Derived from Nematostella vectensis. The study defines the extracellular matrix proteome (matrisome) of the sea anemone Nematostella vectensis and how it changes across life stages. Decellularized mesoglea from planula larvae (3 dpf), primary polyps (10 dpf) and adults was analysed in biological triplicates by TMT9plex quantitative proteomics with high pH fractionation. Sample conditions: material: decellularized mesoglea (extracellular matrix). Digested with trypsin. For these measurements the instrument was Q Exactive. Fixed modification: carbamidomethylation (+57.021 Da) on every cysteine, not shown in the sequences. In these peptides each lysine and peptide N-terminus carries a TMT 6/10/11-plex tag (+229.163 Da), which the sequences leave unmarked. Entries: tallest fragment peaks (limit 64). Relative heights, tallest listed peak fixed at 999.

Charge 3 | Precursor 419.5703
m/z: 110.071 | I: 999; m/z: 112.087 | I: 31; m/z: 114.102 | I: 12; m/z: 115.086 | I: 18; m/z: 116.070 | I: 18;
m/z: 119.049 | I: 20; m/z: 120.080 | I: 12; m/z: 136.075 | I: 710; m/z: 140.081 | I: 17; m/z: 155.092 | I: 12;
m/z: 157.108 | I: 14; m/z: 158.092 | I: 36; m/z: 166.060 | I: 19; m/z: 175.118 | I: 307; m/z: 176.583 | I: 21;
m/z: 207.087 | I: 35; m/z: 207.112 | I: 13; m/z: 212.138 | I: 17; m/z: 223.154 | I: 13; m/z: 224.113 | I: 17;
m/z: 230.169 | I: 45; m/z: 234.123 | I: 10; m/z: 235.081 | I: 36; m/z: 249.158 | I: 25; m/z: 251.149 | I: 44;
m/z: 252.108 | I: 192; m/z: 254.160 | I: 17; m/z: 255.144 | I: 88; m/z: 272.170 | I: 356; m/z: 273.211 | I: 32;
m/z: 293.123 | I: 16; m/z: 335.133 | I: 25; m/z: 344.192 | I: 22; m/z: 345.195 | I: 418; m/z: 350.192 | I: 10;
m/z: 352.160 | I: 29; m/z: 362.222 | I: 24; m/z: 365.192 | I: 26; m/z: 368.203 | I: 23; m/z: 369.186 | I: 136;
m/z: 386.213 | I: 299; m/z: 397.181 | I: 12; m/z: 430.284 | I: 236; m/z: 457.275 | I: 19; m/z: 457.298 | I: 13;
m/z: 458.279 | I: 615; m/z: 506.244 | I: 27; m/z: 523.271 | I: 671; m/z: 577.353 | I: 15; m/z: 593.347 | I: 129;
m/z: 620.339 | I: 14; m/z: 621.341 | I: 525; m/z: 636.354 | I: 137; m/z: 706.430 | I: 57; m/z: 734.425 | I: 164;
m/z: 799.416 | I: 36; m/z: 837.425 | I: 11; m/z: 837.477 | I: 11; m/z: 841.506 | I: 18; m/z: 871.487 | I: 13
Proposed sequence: DIYLHNPR 0.99
Modifications: only the fixed ones; Formula: C54[13C]4H90N15[15N]O15; Calculated monoisotopic mass: 1255.6876 Da; Share of listed intensity explained: 92%; Backbone bonds with an ion: 7 of 7; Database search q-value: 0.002; Protein: Protein DD3-3 (NEMVEDRAFT_v1g237252, A7SGR6); Protein positions: 18-25; Observed mass: 1255.689 Da; Peptide ends: one end was not made by the enzyme; Stretches of unproven order: none
Peak assignments: {"Imm-H": 110.07, "Imm-Y": 136.08, "y4": 523.27, "b2": 458.28, "b3": 621.34, "b1": 345.20, "y2": 272.17, "y1": 175.12, "y3": 386.21, "a2": 430.28, "internal HN": 252.11, "b4": 734.43, "y5": 636.35, "y3-NH3": 369.19, "a3": 593.35, "y2-NH3": 255.14, "a4": 706.43, "cleaved tag": 230.17, "internal LH": 251.15, "y1-NH3": 158.09, "y6": 799.42, "Imm-R-NH3": 112.09, "y4-NH3": 506.24, "internal LHN": 365.19, "y3-H2O": 368.20, "internal HN-CO": 224.11, "y2-H2O": 254.16, "y1-H2O": 157.11, "internal LH-CO": 223.15, "b5": 871.49}